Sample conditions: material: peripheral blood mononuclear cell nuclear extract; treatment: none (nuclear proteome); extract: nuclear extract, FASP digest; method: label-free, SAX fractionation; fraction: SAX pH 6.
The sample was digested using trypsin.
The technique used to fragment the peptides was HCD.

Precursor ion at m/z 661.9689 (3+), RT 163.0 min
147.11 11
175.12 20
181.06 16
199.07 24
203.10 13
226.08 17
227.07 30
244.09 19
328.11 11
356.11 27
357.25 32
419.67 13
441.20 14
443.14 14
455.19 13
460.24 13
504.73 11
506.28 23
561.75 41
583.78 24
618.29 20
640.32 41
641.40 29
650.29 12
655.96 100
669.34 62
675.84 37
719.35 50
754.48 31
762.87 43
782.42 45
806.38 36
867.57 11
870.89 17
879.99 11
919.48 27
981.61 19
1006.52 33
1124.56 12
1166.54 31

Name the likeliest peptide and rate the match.
QDESSSALC(cam)SHLYSMIR [99%]

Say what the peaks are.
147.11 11 unassigned
175.12 20 y1
181.06 16 unassigned
199.07 24 unassigned
203.10 13 unassigned
226.08 17 b2-18
227.07 30 b2-17
244.09 19 b2
328.11 11 unassigned
356.11 27 b3-17
357.25 32 unassigned
419.67 13 unassigned
441.20 14 unassigned
443.14 14 b4-17
455.19 13 unassigned
460.24 13 y7(2+)
504.73 11 unassigned
506.28 23 y4
561.75 41 unassigned
583.78 24 y9(2+)
618.29 20 unassigned
640.32 41 y10(2+)
641.40 29 unassigned
650.29 12 unassigned
655.96 100 prec-18(3+)
669.34 62 y5
675.84 37 y11(2+)
719.35 50 y12(2+)
754.48 31 unassigned
762.87 43 y13(2+)
782.42 45 y6
806.38 36 y14(2+)
867.57 11 unassigned
870.89 17 y15(2+)
879.99 11 unassigned
919.48 27 y7
981.61 19 unassigned
1006.52 33 y8
1124.56 12 unassigned
1166.54 31 y9

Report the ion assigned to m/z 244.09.
The peak at m/z 244.09 is b2: the first 2 residues (QD), charge 1+.

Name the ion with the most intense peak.
Identity of m/z 655.96: prec-18(3+) - the whole peptide after loss of water.